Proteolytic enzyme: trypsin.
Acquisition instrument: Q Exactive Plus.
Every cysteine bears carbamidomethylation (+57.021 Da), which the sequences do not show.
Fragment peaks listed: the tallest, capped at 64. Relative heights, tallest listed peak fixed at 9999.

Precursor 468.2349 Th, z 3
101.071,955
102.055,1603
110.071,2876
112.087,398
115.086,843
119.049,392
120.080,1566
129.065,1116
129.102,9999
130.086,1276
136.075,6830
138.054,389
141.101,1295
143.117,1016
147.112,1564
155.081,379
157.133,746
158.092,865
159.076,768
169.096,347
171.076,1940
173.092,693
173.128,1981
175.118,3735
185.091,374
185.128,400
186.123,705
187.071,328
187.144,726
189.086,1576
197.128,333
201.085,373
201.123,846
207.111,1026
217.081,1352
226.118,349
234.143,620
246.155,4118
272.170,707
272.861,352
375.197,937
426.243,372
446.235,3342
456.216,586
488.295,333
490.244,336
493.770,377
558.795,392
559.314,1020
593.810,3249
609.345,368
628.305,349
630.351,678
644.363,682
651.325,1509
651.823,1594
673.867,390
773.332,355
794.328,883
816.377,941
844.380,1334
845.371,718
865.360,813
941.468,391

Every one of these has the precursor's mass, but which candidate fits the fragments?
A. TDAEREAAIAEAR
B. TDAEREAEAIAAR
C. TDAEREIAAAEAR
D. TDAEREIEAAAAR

A, namely TDAEREAAIAEAR. b and y ions matched: 12 for A, 8 for B, 8 for C and 6 for D.

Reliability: 99%
What each peak is:
ion	m/z
immonium E	102.055
immonium R-NH3	112.087
y1-NH3	158.092
y1	175.118
a2	189.086
b2	217.081
y2	246.155
y3	375.197
y4	446.235
y9²⁺	493.770
y5	559.314
y11²⁺	593.810
y6	630.351
y12²⁺	651.325
y12²⁺ 13C	651.823
b7	773.332
a8	816.377
b8	844.380